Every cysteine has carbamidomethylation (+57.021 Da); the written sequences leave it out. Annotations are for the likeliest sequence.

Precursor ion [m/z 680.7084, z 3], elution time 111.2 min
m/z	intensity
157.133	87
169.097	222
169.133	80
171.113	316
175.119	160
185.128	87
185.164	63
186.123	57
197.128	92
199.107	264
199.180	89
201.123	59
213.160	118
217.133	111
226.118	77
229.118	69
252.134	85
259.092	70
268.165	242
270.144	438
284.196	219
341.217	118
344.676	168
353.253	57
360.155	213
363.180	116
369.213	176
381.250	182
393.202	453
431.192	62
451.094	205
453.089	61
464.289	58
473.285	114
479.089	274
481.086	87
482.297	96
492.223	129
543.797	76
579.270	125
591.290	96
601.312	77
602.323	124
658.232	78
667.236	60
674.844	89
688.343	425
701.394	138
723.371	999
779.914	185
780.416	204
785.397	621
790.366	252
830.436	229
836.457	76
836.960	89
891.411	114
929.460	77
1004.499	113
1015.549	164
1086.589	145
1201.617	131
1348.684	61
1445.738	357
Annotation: 723.371 y13^2+, 270.144 b3, 1445.738 y13, 171.113 a2, 199.107 b2, 268.165 int. PAV, 830.436 y7, 169.097 int. PA, 284.196 int. AVL, 360.155 int. PFD, 780.416 y14^2+ isotope, 779.914 y14^2+, 381.250 int. PAVL, 369.213 b4, 1015.549 y9, 175.119 y1, 1086.589 y10, 701.394 y6, 1201.617 y11, 602.323 y5, 341.217 a4, 213.160 int. VL, 473.285 y4, 482.297 b5, 674.844 y12^2+, 836.960 y15^2+ isotope, 252.134 b3-H2O, 601.312 y11^2+, 836.457 y15^2+, 543.797 y10^2+, 229.118 int. EV, 185.164 int. VL-CO, 431.192 int. PFDA, 1348.684 y12, 201.123 int. EV-CO, 464.289 b5-H2O, 186.123 int. GK
Ranked matches:
1) TPAVLIPFDAGKEVEQGLR (0.99)
Precursor mass error: -0.9 ppm
Share of listed intensity explained: 61%
Bond coverage: 14 of 18
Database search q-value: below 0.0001
Taxon: Ruegeria pomeroyi
Neutral mass: 2039.103 Da
Residues whose order the peaks leave open: T1-P2, G11-K12, Q16-L18

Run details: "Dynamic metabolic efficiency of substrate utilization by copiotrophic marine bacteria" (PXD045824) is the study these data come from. The study's record names Alteromonas macleodii and Ruegeria pomeroyi DSS-3. Recorded for this sample: strain: DSS-3; material: cells; medium: acetate. The protein sample was treated with trypsin for digestion. Source instrument: Orbitrap Fusion.